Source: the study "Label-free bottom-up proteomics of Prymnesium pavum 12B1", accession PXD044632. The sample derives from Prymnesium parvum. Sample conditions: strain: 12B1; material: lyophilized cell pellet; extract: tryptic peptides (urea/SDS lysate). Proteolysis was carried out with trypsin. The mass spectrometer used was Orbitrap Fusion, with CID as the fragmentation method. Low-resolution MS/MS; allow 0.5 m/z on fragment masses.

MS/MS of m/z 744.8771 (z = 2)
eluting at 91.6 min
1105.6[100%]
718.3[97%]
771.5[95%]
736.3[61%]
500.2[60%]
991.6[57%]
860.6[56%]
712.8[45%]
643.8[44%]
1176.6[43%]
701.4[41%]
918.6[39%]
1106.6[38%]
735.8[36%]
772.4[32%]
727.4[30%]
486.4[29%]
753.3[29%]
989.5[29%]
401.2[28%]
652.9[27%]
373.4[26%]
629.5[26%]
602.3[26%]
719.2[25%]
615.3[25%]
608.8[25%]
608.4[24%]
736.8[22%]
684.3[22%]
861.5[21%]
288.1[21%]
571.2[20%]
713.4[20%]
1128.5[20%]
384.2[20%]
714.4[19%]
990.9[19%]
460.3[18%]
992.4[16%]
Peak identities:
* 1105.6 = y9
* 736.3 = precursor-H2O(2+)
* 991.6 = y8
* 860.6 = y7
* 1176.6 = y10
* 701.4 = y12(2+)
* 1106.6 = y9+i
* 727.4 = b7-NH3
* 486.4 = y4
* 652.9 = y11(2+)
* 373.4 = y3
* 629.5 = b6
* 861.5 = y7+i
* 384.2 = b4
* 992.4 = y8+i
Putative peptide: SPQANMDMQLLLK 0.99
Mods: none
Molecular formula: C63H109N17O20S2
Bond coverage: 8 of 12
Protein: MIR domain-containing protein (AB1Y20_000761, A0AB34K5R9)
Position in protein: 1224-1236
Neutral mass: 1487.740 Da
Residues the ladder does not order: D7-Q9, L11-K13